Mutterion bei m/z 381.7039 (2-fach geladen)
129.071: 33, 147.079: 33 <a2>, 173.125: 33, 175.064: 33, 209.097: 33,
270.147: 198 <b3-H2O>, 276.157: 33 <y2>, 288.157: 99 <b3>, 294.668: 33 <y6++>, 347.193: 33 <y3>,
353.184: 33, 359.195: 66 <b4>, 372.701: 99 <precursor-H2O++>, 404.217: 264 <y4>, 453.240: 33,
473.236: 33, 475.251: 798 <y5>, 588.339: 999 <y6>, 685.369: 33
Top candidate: SSIAGAEK
ID confidence: 0.99
Modified residues: none | Monoisotopic mass: 761.3919 Da | Matched intensity: 91% | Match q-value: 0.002 | Protein match: Aconitate hydratase, mitochondrial (CHLRE_01g042750v5, A0A2K3E7I5) | Position in protein: 53-60 | Neutral mass: 761.393 Da | Peptide ends: one end was not made by the enzyme | Residues the ladder does not order: E7-K8

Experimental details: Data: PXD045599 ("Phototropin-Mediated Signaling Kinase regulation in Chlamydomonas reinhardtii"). The sample was prepared from Chlamydomonas reinhardtii. Proteolysis was carried out with trypsin. Run on TripleTOF 5600.